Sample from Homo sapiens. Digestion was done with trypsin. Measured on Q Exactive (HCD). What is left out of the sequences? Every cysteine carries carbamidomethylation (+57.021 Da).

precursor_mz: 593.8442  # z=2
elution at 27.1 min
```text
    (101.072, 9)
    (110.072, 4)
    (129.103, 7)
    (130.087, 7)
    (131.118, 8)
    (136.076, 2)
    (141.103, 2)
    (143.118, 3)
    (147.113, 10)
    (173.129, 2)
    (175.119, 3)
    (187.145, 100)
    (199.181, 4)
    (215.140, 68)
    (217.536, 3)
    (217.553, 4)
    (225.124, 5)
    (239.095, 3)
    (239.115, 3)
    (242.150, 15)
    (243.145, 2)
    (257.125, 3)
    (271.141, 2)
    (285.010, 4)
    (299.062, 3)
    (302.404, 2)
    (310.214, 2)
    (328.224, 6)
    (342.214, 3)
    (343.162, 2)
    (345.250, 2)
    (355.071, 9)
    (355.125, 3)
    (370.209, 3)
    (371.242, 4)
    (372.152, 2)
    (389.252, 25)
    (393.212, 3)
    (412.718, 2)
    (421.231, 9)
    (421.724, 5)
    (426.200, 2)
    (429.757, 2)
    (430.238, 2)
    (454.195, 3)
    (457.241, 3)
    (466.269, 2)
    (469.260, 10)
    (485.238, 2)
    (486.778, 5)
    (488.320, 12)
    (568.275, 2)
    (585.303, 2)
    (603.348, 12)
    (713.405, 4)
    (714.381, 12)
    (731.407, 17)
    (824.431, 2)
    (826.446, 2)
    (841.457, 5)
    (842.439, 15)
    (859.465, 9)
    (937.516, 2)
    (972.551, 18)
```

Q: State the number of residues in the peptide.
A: Length: 9 residues.

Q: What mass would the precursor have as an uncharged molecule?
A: Neutral mass = 2 × (m/z − 1.00728) = 1185.674 Da.

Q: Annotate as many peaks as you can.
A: immonium Q (101.07), y1-H2O (129.10), y1-NH3 (130.09), y1 (147.11), a2 (187.15), b2 (215.14), internal-LQ (242.15), internal-QQ (257.13), b3-H2O (310.21), b3 (328.22), internal-VK[+114.0429] (342.21), internal-QDV (343.16), internal-LQQ (370.21), y2-H2O (371.24), internal-QQD (372.15), y2 (389.25), y6-H2O 2+ (421.23), y6-NH3 2+ (421.72), y6 2+ (430.24), internal-DVK[+114.0429] (457.24), internal-LQQD (485.24), y7 2+ (486.78), y3 (488.32), internal-QDVK[+114.0429] (585.30), y4 (603.35), y5-NH3 (714.38), y5 (731.41), y6-H2O (841.46), y6-NH3 (842.44), y6 (859.47), y7 (972.55)

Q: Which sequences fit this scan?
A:
1. TLLQQDVK[+114.0429]K - high, 99%

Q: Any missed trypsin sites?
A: The peptide contains none.

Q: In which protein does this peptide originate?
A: Selenoprotein K (SELENOK, Q9Y6D0), residues 40 to 48.

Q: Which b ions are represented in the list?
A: b2 and b3.

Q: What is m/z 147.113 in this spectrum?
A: m/z 147.113 represents y1, namely the last residue (K), charge 1+.